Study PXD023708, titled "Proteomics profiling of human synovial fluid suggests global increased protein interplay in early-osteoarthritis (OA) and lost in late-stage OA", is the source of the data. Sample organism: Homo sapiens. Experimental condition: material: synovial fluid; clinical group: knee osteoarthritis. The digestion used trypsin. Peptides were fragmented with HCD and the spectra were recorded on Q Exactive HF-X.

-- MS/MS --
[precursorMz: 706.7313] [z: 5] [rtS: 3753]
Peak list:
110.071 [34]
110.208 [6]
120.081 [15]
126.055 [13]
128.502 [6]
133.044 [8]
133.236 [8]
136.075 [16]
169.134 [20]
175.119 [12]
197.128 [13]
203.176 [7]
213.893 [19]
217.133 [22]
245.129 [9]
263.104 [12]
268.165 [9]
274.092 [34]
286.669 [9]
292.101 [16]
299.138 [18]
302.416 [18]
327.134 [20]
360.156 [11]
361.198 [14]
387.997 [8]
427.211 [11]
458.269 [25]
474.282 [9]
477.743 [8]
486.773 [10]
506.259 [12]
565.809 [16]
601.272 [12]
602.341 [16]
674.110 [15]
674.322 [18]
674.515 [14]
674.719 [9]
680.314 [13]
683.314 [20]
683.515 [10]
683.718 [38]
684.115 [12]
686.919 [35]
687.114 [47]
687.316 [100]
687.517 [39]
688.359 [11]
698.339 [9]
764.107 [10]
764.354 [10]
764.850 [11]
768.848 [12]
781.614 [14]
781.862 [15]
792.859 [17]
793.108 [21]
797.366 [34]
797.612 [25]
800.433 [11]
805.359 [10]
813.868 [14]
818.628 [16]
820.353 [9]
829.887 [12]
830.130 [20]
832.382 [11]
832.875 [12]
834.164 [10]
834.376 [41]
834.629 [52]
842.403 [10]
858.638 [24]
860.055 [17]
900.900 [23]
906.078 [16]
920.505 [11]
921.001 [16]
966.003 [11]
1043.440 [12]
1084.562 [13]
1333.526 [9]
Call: VPFDAATLHTSTAM[Oxidation]AAQHGMDDDGTGQK[Carbamidomethyl]QIWR 0.35
Annotated peaks:
110.071	H immonium
120.081	F immonium
169.134	a2
175.119	y1
197.128	b2
361.198	y2
458.269	y6^2
474.282	y3
486.773	y7^2
565.809	y9^2
602.341	y4
686.919	y31^5
687.114	y31^5 iso1
687.316	y31^5 iso2
687.517	y31^5 iso3
797.366	y21^3
832.382	y14^2
860.055	y23^3
900.900	y15^2